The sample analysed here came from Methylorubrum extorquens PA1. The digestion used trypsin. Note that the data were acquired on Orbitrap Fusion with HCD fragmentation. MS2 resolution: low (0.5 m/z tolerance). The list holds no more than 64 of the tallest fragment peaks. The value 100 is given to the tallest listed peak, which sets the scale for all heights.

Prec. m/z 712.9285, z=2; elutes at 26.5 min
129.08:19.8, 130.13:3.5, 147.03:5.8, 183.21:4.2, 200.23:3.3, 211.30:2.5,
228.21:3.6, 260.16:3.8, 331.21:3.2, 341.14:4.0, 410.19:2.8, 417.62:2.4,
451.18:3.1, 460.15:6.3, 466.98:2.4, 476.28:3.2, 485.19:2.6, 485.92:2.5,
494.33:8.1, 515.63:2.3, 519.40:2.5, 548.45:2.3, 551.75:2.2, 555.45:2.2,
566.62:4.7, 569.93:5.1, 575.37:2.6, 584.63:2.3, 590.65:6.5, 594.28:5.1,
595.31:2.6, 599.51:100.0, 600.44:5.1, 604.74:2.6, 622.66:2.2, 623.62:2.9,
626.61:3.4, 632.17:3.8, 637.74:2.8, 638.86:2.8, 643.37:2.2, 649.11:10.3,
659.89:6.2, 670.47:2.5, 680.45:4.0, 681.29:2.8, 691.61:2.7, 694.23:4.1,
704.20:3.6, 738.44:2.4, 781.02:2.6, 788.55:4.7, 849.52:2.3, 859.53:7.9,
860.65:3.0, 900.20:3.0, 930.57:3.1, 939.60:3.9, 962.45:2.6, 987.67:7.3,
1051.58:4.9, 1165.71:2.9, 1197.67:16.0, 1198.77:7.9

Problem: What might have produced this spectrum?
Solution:
* KVPLKANVDEAIK	0.99

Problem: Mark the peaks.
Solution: 129.08 y1-18, 147.03 y1, 200.23 a2, 211.30 b2-17, 228.21 b2, 260.16 y2, 331.21 y3, 494.33 y9^2+, 548.45 b5-18, 566.62 b5, 575.37 y5, 599.51 y11^2+, 649.11 y12^2+, 788.55 y7, 859.53 y8, 860.65 y8 isotope, 987.67 y9, 1165.71 b11, 1197.67 y11, 1198.77 y11 isotope

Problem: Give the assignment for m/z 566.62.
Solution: m/z 566.62 is b5: the first 5 residues (KVPLK), charge 1+.

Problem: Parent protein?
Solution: Acetyl-coenzyme A synthetase (acsA, A9W5V0), residues 194 to 206.

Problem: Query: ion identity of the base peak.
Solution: Assignment for m/z 599.51: y11^2+, i.e. the last 11 residues (PLKANVDEAIK), charge 2+.